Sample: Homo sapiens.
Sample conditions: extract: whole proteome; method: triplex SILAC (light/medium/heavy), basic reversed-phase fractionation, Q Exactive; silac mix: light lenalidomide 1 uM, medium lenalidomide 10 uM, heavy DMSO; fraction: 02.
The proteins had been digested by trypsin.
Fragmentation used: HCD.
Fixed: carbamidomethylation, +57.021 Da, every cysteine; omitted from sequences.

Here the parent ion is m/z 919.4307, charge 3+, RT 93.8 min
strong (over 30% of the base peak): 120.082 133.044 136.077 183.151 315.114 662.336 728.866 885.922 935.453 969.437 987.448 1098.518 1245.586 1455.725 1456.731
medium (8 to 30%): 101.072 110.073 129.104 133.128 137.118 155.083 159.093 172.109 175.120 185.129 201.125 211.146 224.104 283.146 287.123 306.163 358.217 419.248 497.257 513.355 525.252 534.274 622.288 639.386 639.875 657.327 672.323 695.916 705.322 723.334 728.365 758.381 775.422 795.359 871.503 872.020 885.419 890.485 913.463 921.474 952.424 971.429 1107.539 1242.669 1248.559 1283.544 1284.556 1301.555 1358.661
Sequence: DNTKYTYTPGCPIFYCLQDIMR, 0.99
Modifications: only the fixed ones
Theoretical neutral mass: 2755.2444 Da
Error: +9.4 ppm
Species: Homo sapiens
Measured neutral mass: 2755.270 Da
Fragment assignments:
101.07  imm. Q
120.08  imm. F
133.04  imm. C(cam)
136.08  imm. Y
155.08  int. PG
175.12  y1
183.15  int. PI-CO
211.15  int. PI
306.16  y2
315.11  int. PGC
358.22  int. PIF
419.25  y3
525.25  int. PGCPI
534.27  y4
622.29  b5
662.34  y5
672.32  int. PGCPIF
705.32  b6-H2O
723.33  b6
728.37  y11++
728.87  y11++ isotope
775.42  y6
885.42  y14++
885.92  y14++ isotope
935.45  y7
969.44  b8-H2O
987.45  b8
1098.52  y8
1245.59  y9
1283.54  b11-H2O
1284.56  b11-H2O isotope
1301.56  b11
1358.66  y10
1455.73  y11
1456.73  y11 isotope